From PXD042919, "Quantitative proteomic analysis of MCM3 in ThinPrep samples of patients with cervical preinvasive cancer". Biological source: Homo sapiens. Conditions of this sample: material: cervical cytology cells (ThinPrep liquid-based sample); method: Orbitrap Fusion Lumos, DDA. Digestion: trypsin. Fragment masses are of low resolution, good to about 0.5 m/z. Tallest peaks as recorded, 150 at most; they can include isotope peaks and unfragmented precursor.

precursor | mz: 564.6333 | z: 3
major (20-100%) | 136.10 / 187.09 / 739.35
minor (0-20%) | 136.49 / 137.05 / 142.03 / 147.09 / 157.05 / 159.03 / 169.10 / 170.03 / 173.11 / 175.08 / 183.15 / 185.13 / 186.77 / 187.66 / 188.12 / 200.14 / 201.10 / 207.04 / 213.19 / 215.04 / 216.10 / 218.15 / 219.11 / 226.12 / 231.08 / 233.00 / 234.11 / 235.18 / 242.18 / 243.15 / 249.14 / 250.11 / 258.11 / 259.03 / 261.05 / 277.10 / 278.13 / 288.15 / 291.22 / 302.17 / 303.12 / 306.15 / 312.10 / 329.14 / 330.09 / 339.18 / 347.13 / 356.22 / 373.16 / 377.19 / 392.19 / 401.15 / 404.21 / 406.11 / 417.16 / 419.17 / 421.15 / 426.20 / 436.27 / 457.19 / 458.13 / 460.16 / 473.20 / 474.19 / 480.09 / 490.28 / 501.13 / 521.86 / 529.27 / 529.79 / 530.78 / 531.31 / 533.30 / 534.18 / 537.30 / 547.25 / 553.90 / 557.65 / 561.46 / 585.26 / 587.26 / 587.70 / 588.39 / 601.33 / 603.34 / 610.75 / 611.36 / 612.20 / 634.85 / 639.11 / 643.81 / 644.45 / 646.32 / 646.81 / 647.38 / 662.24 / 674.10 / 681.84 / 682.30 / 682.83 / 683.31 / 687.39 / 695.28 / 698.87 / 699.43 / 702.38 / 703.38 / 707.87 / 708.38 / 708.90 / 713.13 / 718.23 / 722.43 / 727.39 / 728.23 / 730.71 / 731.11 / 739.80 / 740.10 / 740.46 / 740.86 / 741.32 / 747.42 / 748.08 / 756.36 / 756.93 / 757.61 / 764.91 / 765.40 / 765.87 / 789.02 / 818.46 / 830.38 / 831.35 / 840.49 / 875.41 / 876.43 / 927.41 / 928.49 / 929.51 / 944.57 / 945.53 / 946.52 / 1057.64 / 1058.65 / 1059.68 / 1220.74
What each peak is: y1 at 147.09 | y2 at 218.15 | y3 at 347.13 | y5 at 603.34 | y6 at 702.38 | y8 at 944.57 | y9 at 1057.64 | y9++ at 529.27 | y10 at 1220.74 | y10++ at 610.75 | y11++ at 646.32 | y12++ at 681.84 | y13++ at 739.35 | b2 at 215.04 | b3 at 330.09 | b4 at 401.15 | a2 at 187.09 | a3 or y5++ at 302.17 | imm. Y at 136.10 | y6 iso1 at 703.38 | y8 iso1 at 945.53 | y9 iso1 at 1058.65
Candidate peptides: {"DVDAAYLNKVE[Methyl]LEAK": "medium, 65%", "DVDAAYLNKVELE[Methyl]AK": "very low, 20%", "something else": "very low, 15%"}
The peaks do not settle the modification site.
Protein: Keratin, type II cytoskeletal 4 (KRT4, P19013) | Position in protein: 247-261